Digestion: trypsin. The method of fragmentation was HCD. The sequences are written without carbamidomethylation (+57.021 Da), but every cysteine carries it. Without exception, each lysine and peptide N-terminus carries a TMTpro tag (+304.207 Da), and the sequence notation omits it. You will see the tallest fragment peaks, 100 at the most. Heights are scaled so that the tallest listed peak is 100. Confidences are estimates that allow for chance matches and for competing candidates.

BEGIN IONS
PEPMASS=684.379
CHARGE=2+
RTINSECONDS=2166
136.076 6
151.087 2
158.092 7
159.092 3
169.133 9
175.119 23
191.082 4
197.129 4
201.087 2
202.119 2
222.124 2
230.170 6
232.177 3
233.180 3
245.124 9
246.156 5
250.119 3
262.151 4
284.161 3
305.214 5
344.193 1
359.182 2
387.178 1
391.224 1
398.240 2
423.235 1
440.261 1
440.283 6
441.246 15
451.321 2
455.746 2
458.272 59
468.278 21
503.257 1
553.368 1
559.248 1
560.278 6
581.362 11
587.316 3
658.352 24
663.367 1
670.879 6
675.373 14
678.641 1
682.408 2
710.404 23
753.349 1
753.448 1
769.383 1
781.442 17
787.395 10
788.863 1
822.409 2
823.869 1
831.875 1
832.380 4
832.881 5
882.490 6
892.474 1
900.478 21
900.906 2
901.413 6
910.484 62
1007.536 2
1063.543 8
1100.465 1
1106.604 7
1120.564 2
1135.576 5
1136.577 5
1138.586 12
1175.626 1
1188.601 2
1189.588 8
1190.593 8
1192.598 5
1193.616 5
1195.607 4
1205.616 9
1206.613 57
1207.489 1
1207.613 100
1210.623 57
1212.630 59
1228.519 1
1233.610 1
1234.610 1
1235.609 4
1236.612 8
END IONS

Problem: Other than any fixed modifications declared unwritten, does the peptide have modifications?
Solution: The answer is no.

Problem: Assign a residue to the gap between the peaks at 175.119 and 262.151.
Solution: The step is 87.032; serine (S) has residue mass 87.032 and matches it.

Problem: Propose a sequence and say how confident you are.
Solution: YLEAEPVSR [99%]

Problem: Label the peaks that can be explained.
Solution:
175.119 → y1
262.151 → y2
458.272 → y4
587.316 → y5
658.352 → y6
787.395 → y7
900.478 → y8
468.278 → b1
581.362 → b2
710.404 → b3
781.442 → b4
910.484 → b5
1007.536 → b6
1106.604 → b7
158.092 → y1-NH3
245.124 → y2-NH3
344.193 → y3-NH3
440.261 → y4-H2O
441.246 → y4-NH3
769.383 → y7-H2O
892.474 → b5-H2O
1175.626 → b8-H2O
440.283 → a1
553.368 → a2
682.408 → a3
753.448 → a4
882.490 → a5
675.373 → prec-H2O^2+
169.133 → PV-CO internal
197.129 → PV internal
201.087 → EA internal
284.161 → PVS internal
136.076 → immonium Y
305.214 → tag ion